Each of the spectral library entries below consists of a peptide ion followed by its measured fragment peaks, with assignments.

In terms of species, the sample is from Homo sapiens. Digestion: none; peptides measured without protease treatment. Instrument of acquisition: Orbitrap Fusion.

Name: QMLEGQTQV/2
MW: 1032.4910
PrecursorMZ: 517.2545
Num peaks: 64
84.044 370 immonium E-H2O
84.080 167
86.096 999 immonium L/I
106.049 124
110.071 225
118.086 232 y1
129.102 158
132.101 171
136.075 297
143.118 151
157.133 167
167.081 158
173.480 142
185.128 120
187.144 193
201.134 350
212.103 84
214.101 84
215.139 83
228.135 162 y2-H2O
230.114 142
239.090 107
239.153 132
242.095 102 b2-H2O
246.145 192 y2
260.107 85 b2
330.166 97 y3-NH3
347.193 120 y3
365.218 103
371.166 88
385.678 114
394.193 102
394.684 145
457.228 208
458.713 158
476.253 103
484.223 95 b4-H2O
502.232 97 b4
505.178 110
557.293 84
628.604 149
628.943 109
636.239 96
669.301 105 b6-H2O
682.762 101
683.259 259
687.313 522 b6
745.401 250
770.349 118 b7-H2O
787.400 141
788.362 228 b7
807.390 119
816.435 166
830.446 105
840.327 197
880.392 87
898.409 549 b8-H2O
901.452 191
903.435 120
916.422 281 b8
927.362 141
971.417 80
998.465 202
1015.497 401
Reliability: 99%

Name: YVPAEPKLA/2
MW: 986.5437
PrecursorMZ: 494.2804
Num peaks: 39
84.081 32 immonium K-NH3
86.096 99 immonium L/I
128.107 11
129.102 119
136.075 135 immonium Y
141.102 26 int(PA-CO)
169.097 29 int(PA)
173.128 22
173.483 12
185.165 23
201.123 43
203.139 12 y2
204.098 10
213.087 11
213.160 13
226.155 95 int(PK)
235.144 161 a2
263.139 87 b2
298.140 24 int(PAE)
309.684 16
339.239 19 int(PKL)
428.287 67 y4
429.162 26
523.286 19 int(PAEPK)
539.320 37 y5-H2O
557.330 16 y5
582.639 13
628.367 32 y6
636.373 49 int(PAEPKL)
725.418 999 y7
760.397 19
774.435 44
783.499 18
787.419 224
798.420 11
830.443 26
969.536 24
986.453 10
987.549 124 p
Reliability: 99%

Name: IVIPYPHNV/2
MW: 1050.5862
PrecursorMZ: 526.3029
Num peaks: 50
84.044 14
86.097 83 immonium L/I
105.066 162
110.071 78 immonium H
136.076 18 immonium Y
155.093 13
162.103 11
164.034 19
181.061 67
185.165 45 a2
188.103 13
198.087 11
199.072 32
213.087 48
213.160 67 b2
216.098 285
235.119 32
242.150 24
243.134 18
249.098 12
251.151 21
260.161 13
266.125 36
326.171 56
326.244 26 b3
362.183 22
364.235 12
369.188 12 y3
397.220 83
411.261 12
418.740 20
439.256 15
466.242 44 y4
510.304 23
548.320 44
576.315 72
593.341 10
623.388 23
684.368 13
704.373 74
722.385 10
726.357 169 y6
738.414 32
787.492 10
818.445 33
821.425 11
835.467 999
839.441 87 y7
1033.536 32
1050.569 417
Reliability: 95%

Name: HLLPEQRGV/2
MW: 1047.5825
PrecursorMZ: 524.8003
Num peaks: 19
84.080 33
86.096 34 immonium L/I
110.071 99 immonium H
129.102 36
173.485 14
178.134 10
201.123 14
202.108 13
223.155 57 a2
251.150 79 b2
346.224 50 b3-H2O
364.234 17 b3
459.268 19 y4
586.296 11
685.363 115 y6
798.447 146 y7
911.531 58 y8
1048.066 86
1048.586 999 p
Reliability: 98%

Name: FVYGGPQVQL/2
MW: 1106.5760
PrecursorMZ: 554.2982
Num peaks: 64
84.044 205 immonium Q-NH3
86.096 441 immonium L/I
101.071 220 immonium Q
115.087 90
120.081 477 immonium F
132.102 300 y1
136.076 135 immonium Y
173.484 67
187.144 480
197.129 101
215.139 125
219.149 329 a2
226.119 219 int(PQ)
228.134 139 int(QV)
242.150 236 y2-H2O
243.134 206 y2-NH3
247.144 212 b2
260.161 259 y2
283.140 67 int(GPQ)
285.228 61
325.187 37 int(PQV)
340.163 60 int(GGPQ)
343.209 29
359.229 63 y3
361.187 39
392.194 50 b3-H2O
410.208 80 b3
439.230 70
467.228 31 b4
486.198 36
496.256 63 a5
503.225 70
524.251 148 b5
536.288 39
557.272 72
567.290 36
574.299 36
584.342 49 y5
602.294 111
621.300 34 b6
624.339 33 y6-NH3
638.331 75
641.359 34 y6
650.294 32
698.385 120 y7
721.368 40 a7
730.352 119
732.339 38 b7-NH3
749.362 654 b7
762.358 30
820.434 42 a8
831.407 48 b8-NH3
844.420 32 y8-NH3
848.430 999 b8
856.432 75
861.447 224 y8
865.457 108
874.442 628
892.453 248
975.468 35
976.488 943 b9
1070.565 208
1088.574 785
1107.586 553 p
Reliability: 99%